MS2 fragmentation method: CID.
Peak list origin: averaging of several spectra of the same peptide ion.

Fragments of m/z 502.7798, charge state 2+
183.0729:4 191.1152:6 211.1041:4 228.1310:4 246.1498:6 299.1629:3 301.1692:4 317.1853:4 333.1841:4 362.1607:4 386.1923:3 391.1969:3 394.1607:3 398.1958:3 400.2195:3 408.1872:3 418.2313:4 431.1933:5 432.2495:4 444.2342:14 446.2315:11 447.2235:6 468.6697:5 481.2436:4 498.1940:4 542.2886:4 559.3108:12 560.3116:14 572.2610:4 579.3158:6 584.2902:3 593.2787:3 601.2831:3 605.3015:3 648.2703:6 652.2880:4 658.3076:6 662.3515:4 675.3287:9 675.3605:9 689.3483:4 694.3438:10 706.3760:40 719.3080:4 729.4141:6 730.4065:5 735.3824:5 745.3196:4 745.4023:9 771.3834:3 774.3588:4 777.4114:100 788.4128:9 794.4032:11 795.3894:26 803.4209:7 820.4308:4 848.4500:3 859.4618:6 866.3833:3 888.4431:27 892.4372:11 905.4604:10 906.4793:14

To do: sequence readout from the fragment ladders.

With a charge of 2+, the precursor at m/z 502.7798 amounts to 1003.545 Da as a neutral molecule.

y ladder, starting at 19.018 for water plus a proton, read from the C-terminus:
y2 246.1498: +227.1320 = a gap that may be A + R, or L/I + N, or Q + V (this step gives no order)
y3 317.1853: +71.0355 = A
y(n) 706.3760: +389.1907 = a gap that this step does not resolve
y(n) 777.4114: +71.0354 = A
y(n) 905.4604: +128.0490 = Q
What remains between the final y ion and the whole peptide (MH+)? 99.09 = V

b ladder from the N-terminus, baseline proton = 1.007:
b2 228.1310: +227.1237 = a gap that may be A + R, or L/I + N, or Q + V (this step gives no order)
b3 299.1629: +71.0319 = A
b4 446.2315: +147.0686 = F
b5 559.3108: +113.0793 = L/I

Given the precursor mass, the b ion at 559.3108 and the y ion at 317.1853 break bonds that are 129.06 apart: E

Combined: VQAFLEA[227.1320 Da]. These steps give only the mass of each gap. L is written for L/I.

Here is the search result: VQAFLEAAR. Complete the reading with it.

- AR: calculated 227.138, observed 227.1320
Whole peptide: calculated 1003.545 Da, measured 1003.545.

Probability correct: 0.99
What each peak is: 246.15 = y2 | 317.19 = y3 | 706.38 = y6 | 777.41 = y7 | 905.46 = y8 | 228.13 = b2 | 299.16 = b3 | 446.23 = b4 | 559.31 = b5 | 689.35 = y6-NH3 | 888.44 = y8-NH3 | 444.23 = y8-H2O(2+) | 211.10 = b2-NH3 | 542.29 = b5-NH3 | 418.23 = a4